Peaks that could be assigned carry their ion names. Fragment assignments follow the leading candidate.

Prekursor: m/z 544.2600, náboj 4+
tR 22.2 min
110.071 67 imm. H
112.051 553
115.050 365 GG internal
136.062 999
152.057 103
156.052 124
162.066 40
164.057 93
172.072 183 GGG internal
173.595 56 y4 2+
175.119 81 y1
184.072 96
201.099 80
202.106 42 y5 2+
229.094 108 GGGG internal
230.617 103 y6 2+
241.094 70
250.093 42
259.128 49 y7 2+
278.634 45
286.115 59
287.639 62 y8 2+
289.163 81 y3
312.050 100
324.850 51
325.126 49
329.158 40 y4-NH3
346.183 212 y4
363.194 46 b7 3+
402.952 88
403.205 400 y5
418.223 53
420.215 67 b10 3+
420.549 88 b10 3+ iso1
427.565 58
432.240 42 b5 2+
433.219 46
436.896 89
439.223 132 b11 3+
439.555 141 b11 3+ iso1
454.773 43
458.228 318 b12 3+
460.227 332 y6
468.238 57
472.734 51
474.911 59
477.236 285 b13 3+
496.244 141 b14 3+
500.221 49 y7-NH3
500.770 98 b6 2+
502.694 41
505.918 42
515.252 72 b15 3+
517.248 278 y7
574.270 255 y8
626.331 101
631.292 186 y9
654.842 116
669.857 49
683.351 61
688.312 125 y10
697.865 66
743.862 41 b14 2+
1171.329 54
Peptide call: (tmtpro)-M(ox)GRPTHSGGGGGGGGGGGGGGGGR, 80% / (tmtpro)-MGRP(ox)THSGGGGGGGGGGGGGGGGR, 20%
Protein match: Transformer-2 protein homolog alpha (TRA2A, Q13595); Measured neutral mass: 2173.011 Da

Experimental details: The sample is from Homo sapiens. Proteolysis was carried out with trypsin. Instrument = Orbitrap Exploris 480; fragmentation = HCD.